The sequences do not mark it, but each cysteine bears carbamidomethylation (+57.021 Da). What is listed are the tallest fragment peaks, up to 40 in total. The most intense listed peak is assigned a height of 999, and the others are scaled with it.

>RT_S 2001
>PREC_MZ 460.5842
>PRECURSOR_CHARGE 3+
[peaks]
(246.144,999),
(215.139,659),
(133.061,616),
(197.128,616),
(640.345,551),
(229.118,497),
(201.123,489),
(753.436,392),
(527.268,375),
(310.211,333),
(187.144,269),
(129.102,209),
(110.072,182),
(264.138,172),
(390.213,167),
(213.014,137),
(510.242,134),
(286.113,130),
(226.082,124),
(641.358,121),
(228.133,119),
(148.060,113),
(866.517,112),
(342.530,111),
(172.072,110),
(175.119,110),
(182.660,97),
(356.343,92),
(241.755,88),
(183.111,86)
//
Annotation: 175.119: y1 +R | 390.213: y3 +TN | 527.268: y4 +H | 264.138: y4++ | 753.436: y6 +IL | 866.517: y7 +I | 229.118: b2 +VE | 510.242: y4-NH3 | 201.123: a2 | 286.113: int. NGN | 110.072: Imm-H
Peptide: VENGNIILHTNR [99%]
Mods: none | Calculated monoisotopic mass: 1378.7317 Da | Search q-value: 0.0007 | Observed mass: 1378.731 Da | Order taken from the database: V1-E2, N3-N5, T10-N11

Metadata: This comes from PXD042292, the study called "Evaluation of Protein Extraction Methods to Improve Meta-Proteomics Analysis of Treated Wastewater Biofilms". Proteins were proteolysed with trypsin. The instrument in this experiment was Q Exactive HF.